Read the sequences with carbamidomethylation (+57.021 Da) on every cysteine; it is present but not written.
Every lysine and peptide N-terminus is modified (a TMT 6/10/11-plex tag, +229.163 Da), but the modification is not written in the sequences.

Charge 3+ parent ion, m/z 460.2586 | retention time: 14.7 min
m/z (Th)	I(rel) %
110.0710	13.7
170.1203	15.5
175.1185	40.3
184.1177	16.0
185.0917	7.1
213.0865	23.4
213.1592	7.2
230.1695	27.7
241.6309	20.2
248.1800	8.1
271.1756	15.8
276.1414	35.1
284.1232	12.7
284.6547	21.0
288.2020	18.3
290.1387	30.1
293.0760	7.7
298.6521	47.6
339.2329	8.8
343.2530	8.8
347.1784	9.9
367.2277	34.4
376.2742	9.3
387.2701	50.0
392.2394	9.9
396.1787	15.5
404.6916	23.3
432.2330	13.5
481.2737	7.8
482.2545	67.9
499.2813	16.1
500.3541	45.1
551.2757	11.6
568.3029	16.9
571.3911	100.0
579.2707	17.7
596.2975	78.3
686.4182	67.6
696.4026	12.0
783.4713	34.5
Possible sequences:
#1 HDNPDALVLR: 99%
Elemental formula: C57[13C]4H100N17[15N]O18
Mass error: -2.0 ppm
Intensity explained: 84%
Backbone bonds with an ion: 9 of 9
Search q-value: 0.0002
Protein match: Putative phosphatidylinositol transporter protein (CTHT_0017550, G0S2K5)
Species: Chaetomium thermophilum
Measured neutral mass: 1377.754 Da
Order not shown by the fragments: none
Ion assignments: 110.0710 [immonium H], 175.1185 [y1], 184.1177 [b1^2], 185.0917 [internal PD-CO], 213.0865 [internal PD], 213.1592 [internal LV], 230.1695 [cleaved tag], 241.6309 [b2^2], 271.1756 [y2-NH3], 284.1232 [internal PDA], 288.2020 [y2], 290.1387 [b3-NH3^2], 298.6521 [b3^2], 339.2329 [a1], 347.1784 [b4^2], 367.2277 [b1], 387.2701 [y3], 392.2394 [y7^2], 396.1787 [b5-NH3^2], 404.6916 [b5^2], 482.2545 [b2], 500.3541 [y4], 568.3029 [a3], 571.3911 [y5], 579.2707 [b3-NH3], 596.2975 [b3], 686.4182 [y6], 783.4713 [y7]

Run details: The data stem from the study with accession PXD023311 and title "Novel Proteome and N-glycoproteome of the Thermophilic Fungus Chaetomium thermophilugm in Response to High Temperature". Species sampled: Thermochaetoides thermophila. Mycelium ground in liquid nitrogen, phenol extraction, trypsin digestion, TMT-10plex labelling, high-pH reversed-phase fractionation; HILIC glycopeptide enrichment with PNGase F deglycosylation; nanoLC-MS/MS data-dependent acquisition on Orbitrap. Conditions of this sample: strain: CGMCC 3.17990; material: mycelium; medium: CCM medium; time: 3 days growth; temperature: 30, 50 and 55 °C mixed in one TMT set; fraction: 10. The protein sample was treated with trypsin for digestion. MS2 spectra: HCD, acquired on Q Exactive Plus.